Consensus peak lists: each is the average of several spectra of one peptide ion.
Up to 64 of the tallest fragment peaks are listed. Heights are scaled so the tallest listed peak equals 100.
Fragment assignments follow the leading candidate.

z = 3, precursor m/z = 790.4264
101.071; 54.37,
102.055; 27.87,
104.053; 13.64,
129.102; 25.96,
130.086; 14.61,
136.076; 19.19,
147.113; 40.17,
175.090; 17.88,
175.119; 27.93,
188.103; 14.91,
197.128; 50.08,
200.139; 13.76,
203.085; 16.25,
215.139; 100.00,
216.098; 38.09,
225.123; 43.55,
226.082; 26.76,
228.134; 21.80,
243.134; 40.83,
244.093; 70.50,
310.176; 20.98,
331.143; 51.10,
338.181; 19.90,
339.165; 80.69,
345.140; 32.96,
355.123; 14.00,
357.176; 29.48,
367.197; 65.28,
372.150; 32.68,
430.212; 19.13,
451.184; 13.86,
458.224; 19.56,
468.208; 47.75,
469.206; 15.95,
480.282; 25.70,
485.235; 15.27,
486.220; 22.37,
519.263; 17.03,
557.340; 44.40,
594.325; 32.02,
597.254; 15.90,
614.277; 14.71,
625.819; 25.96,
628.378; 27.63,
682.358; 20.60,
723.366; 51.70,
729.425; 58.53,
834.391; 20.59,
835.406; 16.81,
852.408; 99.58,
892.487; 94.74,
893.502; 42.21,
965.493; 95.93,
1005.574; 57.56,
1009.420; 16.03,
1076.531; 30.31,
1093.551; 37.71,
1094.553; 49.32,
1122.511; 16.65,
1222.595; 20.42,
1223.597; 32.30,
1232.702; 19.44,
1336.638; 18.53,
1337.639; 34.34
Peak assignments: 175.119: y1 +R; 557.340: y5; 628.378: y6 +A; 729.425: y7 +T; 892.487: y8 +Y; 1005.574: y9 +L; 203.085: b2 +MA; 331.143: b3 +Q; 430.212: b4 +V; 519.263: b9 2+; 175.090: a2; 101.071: immonium Q; 104.053: immonium M; 136.076: immonium Y; 893.502: y8 13C
Candidate peptides:
* MAQVVDKHQVN(deam)ILYTAPTAIR (0.99)
Molecular formula: C105H173N29O31S; Calculated monoisotopic mass: 2368.2573 Da; Explained intensity: 25%; Bonds covered: 10 of 20; Residues whose order the peaks leave open: M1-A2, V5-Q9, V10-I12, P17-I20

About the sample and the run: The sample is from Escherichia coli. Method used for fragmentation: HCD.